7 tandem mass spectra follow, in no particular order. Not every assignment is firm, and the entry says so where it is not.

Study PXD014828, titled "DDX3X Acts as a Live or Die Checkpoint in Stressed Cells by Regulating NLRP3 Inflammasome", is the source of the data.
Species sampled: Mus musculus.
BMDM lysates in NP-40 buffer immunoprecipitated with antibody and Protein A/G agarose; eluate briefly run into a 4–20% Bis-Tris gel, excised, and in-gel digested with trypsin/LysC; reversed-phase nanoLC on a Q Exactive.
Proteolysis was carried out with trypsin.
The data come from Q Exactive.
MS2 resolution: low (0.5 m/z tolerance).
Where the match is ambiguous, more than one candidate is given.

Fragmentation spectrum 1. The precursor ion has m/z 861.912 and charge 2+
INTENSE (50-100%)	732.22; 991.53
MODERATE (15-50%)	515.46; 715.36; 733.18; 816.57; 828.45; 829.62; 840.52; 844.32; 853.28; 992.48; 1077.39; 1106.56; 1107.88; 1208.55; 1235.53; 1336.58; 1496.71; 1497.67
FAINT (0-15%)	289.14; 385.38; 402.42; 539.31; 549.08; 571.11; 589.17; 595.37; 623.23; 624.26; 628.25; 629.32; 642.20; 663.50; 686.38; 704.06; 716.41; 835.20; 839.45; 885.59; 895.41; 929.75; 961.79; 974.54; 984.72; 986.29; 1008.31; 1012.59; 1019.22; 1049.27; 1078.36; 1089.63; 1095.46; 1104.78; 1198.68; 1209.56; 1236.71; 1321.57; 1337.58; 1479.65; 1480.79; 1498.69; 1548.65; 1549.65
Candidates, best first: unassigned
Measured neutral mass: 1721.809 Da

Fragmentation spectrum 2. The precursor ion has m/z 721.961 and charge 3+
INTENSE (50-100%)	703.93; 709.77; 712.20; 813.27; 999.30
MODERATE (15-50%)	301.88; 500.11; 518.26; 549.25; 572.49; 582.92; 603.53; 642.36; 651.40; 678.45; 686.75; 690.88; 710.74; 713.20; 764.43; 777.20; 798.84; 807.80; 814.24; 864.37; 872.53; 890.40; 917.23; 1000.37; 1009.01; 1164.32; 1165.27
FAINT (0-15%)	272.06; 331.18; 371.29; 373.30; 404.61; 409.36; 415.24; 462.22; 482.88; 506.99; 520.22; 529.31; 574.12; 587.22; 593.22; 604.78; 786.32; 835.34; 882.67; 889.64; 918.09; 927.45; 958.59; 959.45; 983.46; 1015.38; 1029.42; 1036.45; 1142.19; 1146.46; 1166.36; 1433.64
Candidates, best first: {"QYANDN(deam)GVDGEWTYDDATK via the M+1 peak": "80%", "anything else": "20%"}
Measured neutral mass: 2162.861 Da (M+1 peak)
Peak assignments: 549.25 (y5) | 712.20 (y6) | 813.27 (y7) | 999.30 (y8) | 500.11 (y8^2) | 593.22 (y10^2) | 786.32 (y14^2) | 518.26 (b10^2) | 1164.32 (b11) | 582.92 (b11^2) | 807.80 (b14^2) | 958.59 (b17^2) | 777.20 (y14-H2O^2) | 927.45 (y17-H2O^2) | 798.84 (b14-H2O^2) | 1009.01 (b18^2 or y18-H2O^2) | 713.20 (y6 M+1) | 814.24 (y7 M+1) | 1000.37 (y8 M+1)

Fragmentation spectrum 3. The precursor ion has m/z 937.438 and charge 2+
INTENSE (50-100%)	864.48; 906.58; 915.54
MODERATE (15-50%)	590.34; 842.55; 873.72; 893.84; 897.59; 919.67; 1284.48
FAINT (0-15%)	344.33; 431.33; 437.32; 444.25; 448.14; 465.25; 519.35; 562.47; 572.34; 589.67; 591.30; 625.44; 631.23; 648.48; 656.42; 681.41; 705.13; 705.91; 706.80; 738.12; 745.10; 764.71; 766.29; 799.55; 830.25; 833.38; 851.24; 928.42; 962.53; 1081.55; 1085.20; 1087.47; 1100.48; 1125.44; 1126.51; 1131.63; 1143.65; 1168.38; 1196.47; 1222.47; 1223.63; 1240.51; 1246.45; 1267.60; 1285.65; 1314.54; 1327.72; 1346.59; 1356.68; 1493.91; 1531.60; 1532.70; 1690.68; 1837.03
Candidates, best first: {"TLKGETTTEAVDAATAEK with a calcium ion in place of two protons (+37.947 Da); the site is not settled": "90%"}
Protein: Immunoglobulin G-binding protein G (spg, P06654); Measured neutral mass: 1872.861 Da
Peak assignments: 448.14 (y4) | 519.35 (y5) | 590.34 (y6) | 842.55 (y8) | 1143.65 (y11) | 738.12 (y14^2) | 1531.60 (y15) | 766.29 (y15^2) | 830.25 (y16^2) | 1131.63 (b11) | 1284.48 (b12) | 864.48 (b17^2) | 1125.44 (y11-H2O) | 1267.60 (b12-NH3) | 928.42 (prec-H2O^2) | 591.30 (y6 M+1) | 1285.65 (b12 M+1) | 1532.70 (y15 M+1)

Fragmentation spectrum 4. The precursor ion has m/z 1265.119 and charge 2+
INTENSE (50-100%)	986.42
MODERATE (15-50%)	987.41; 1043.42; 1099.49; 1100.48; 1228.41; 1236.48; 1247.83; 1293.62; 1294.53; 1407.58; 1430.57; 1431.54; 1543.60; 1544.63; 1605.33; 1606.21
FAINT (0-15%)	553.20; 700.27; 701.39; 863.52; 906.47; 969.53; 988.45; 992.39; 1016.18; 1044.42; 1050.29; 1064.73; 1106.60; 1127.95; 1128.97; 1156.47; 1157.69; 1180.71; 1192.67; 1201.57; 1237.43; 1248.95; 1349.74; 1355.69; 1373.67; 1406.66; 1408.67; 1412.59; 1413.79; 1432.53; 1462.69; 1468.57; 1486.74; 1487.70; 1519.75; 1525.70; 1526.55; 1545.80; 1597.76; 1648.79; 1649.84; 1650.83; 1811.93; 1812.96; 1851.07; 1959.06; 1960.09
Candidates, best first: {"EQQNAFYEILH(cam)LPNLTEEQR": "30%", "EQQNAFYE(cam)ILHLPNLTEEQR": "5%", "anything else": "65%"}
The doubt is over which residue is modified.
Measured neutral mass: 2528.223 Da
Peak assignments (first sequence): 986.42 (y8) | 1099.49 (y9) | 1293.62 (y10) | 1406.66 (y11) | 1519.75 (y12) | 1648.79 (y13) | 1811.93 (y14) | 906.47 (y14^2) | 1959.06 (y15) | 1236.48 (b10) | 1430.57 (b11) | 1543.60 (b12) | 969.53 (y8-NH3) | 553.20 (b5-H2O) | 700.27 (b6-H2O) | 992.39 (b8-H2O) | 1412.59 (b11-H2O) | 1525.70 (b12-H2O) | 987.41 (y8 M+1) | 1100.48 (y9 M+1) | 1237.43 (b10 M+1) | 1294.53 (y10 M+1) | 1431.54 (b11 M+1) | 1649.84 (y13 M+1) | 1812.96 (y14 M+1) | 1960.09 (y15 M+1)

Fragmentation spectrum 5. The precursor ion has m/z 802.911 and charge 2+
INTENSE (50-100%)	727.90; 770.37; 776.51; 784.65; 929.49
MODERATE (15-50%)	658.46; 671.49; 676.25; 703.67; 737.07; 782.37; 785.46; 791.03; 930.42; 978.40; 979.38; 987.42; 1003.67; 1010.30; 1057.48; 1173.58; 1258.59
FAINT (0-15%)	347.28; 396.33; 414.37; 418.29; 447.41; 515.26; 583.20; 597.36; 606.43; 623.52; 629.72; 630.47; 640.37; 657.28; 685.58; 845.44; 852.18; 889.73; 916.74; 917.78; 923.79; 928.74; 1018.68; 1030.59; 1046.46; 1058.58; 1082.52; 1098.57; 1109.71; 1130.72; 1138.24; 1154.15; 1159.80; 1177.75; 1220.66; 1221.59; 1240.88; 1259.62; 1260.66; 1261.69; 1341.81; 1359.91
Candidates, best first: {"ASVSSPFPEGSLVTLN": "99%"}
Theoretical neutral mass: 1603.8094 Da; Protein: High affinity immunoglobulin gamma Fc receptor I (Fcgr1, P26151); Measured neutral mass: 1603.807 Da; Peptide ends: one end was not made by the enzyme
Peak assignments: 347.28 (y3) | 929.49 (y9) | 1173.58 (y11) | 1260.66 (y12) | 676.25 (b7) | 1046.46 (b11) | 1258.59 (b13) | 414.37 (b5-H2O) | 930.42 (y9 M+1) | 1259.62 (b13 M+1)

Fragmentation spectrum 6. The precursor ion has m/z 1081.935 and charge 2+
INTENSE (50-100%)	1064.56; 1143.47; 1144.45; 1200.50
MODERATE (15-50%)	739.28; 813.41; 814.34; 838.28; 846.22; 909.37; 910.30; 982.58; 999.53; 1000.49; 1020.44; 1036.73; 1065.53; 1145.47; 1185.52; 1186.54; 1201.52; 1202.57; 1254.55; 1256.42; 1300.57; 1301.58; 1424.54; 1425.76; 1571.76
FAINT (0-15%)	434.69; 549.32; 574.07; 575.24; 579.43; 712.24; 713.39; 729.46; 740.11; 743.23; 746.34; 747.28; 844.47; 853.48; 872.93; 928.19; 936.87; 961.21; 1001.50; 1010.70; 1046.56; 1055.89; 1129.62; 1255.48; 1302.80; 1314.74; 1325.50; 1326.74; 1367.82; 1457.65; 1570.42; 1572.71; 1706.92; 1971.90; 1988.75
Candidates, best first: {"(cam)-GSWAC(cam)C(cam)QLPHAVC(cam)C(cam)EDR": "70%", "anything else": "30%"}
Measured neutral mass: 2161.855 Da
Peak assignments: 579.43 (y4) | 739.28 (y5) | 838.28 (y6) | 909.37 (y7) | 1046.56 (y8) | 1143.47 (y9) | 1256.42 (y10) | 1020.44 (b8) | 1254.55 (b10) | 1325.50 (b11) | 1424.54 (b12) | 872.93 (b14^2) | 1988.75 (b16) | 1971.90 (b16-NH3) | 740.11 (y5 M+1) | 910.30 (y7 M+1) | 1144.45 (y9 M+1) | 1255.48 (b10 M+1)

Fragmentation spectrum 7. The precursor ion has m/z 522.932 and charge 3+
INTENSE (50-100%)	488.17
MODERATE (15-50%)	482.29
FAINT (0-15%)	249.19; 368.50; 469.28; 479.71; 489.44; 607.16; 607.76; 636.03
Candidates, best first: no confident match
Measured neutral mass: 1565.774 Da